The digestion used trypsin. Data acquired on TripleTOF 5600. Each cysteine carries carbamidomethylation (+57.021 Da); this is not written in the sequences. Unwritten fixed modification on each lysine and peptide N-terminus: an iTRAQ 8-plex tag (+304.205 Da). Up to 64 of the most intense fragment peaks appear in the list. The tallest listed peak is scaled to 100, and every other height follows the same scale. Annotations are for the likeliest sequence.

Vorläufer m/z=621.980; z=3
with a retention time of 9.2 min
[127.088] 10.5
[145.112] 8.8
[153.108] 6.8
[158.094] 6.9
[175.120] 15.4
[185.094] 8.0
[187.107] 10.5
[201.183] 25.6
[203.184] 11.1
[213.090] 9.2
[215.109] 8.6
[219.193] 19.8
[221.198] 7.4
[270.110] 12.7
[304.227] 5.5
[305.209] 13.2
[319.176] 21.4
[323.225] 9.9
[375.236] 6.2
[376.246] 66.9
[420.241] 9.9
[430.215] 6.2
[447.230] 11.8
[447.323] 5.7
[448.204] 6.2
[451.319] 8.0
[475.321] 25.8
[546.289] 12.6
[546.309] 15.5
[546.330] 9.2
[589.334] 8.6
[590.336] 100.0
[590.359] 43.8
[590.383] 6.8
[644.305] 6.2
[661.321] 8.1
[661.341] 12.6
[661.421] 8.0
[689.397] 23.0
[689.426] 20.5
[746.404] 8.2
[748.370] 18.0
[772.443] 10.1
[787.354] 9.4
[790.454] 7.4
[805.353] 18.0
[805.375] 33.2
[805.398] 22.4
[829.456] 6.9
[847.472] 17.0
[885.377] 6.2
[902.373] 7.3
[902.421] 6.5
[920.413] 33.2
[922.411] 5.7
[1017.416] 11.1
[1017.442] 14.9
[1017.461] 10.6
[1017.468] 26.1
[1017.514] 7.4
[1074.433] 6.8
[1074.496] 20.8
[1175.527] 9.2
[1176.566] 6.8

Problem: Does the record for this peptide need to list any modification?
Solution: Yes, modified as follows: deamidation on N11.

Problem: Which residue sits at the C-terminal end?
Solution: Arginine (R).

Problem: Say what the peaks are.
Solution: 175.12 [y1 +R]; 319.18 [y3 +GS]; 447.23 [y4 +Q]; 546.31 [y5 +V]; 661.32 [y6 +N(deam)]; 748.37 [y7 +S]; 805.38 [y8 +G]; 920.41 [y9 +D]; 1017.46 [y10 +P]; 1074.50 [y11 +G]; 1175.53 [y12 +T]; 376.25 [b1 +A]; 475.32 [b2 +V]; 590.34 [b3 +D]; 689.43 [b4 +V]; 790.45 [b5 +T]; 847.47 [b6 +G]; 158.09 [y1-NH3]; 644.31 [y6-NH3]; 787.35 [y8-H2O]; 772.44 [b5-H2O]; 829.46 [b6-H2O]; 447.32 [a2]; 661.42 [a4]; 270.11 [int GPD]

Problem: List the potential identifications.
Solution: AVDVTGPDGSN(deam)VQGSR
Certainty: 98%
Next best: none

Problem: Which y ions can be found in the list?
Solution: y1, y3, y4, y5, y6, y7, y8, y9, y10, y11 and y12.

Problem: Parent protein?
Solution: Uncharacterized protein (Ahy_B03g067931, A0A445A8H5), residues 64 to 79.